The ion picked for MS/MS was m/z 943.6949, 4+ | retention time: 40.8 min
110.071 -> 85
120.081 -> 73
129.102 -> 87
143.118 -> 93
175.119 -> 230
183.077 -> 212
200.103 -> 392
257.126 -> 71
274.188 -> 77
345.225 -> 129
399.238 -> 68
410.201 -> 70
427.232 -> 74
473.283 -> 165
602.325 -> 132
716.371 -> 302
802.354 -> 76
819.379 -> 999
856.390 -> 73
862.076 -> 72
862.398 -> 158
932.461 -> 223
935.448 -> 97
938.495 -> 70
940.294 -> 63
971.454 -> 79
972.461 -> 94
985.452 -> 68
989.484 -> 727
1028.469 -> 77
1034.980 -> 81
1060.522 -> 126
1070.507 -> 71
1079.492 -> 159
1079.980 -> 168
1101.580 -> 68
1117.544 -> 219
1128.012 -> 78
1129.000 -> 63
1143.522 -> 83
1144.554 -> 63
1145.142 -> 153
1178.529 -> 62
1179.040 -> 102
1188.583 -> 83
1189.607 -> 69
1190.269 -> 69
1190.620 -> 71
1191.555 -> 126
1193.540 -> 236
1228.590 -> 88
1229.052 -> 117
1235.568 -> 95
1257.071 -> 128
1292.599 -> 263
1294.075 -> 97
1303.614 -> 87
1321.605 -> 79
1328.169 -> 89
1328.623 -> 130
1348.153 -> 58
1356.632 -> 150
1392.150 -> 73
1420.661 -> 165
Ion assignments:
y1 +R: 175.119
y2 +V: 274.188
y3 +A: 345.225
y4 +Q: 473.283
y5 +E: 602.325
y6 +N: 716.371
y7 +C: 819.379
y8 +L: 932.461
y9 +G: 989.484
y10 +A: 1060.522
y11 +G: 1117.544
y12 +A: 1188.583
y13 +D: 1303.614
y34+++: 1191.555
b2 +AQ: 200.103
b3 +G: 257.126
b5 +GI: 427.232
b18++: 985.452
b19++ +V: 1034.980
b20++ +A: 1070.507
b21++ +D: 1128.012
b22++ +T: 1178.529
b24++ +LD: 1292.599
b26++ +AG: 1356.632
b27++ +A: 1392.150
b28++ +G: 1420.661
y7-NH3: 802.354
y9-NH3: 972.461
b2-NH3: 183.077
b5-NH3: 410.201
a5: 399.238
H immonium: 110.071
F immonium: 120.081
b22++ M+1: 1179.040
Putative IDs:
  AQGGIAAVWDRNDSFEDHVADTLDAGAGLCNEQAVR (0.99)
Modified residues: none
Elemental formula: C158H243N49O57S
Theoretical neutral mass: 3770.7343 Da
Error: +4.3 ppm
Bond coverage: 21 of 35
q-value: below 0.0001
Protein: L-aspartate oxidase (Amuc_1079, B2UR20)
Residues: 44-79
Residues whose order the peaks leave open: A1-Q2, G4-I5, A6-H18

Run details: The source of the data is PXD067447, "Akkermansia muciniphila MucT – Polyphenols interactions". Biological source: Akkermansia muciniphila ATCC BAA-835. Experimental condition: strain: MucT (ATCC BAA-835); material: cells; medium: basal medium; treatment: vehicle control; time: 21 h. Proteins were digested with trypsin. Mass spectrometer Orbitrap Exploris 480, fragmentation HCD.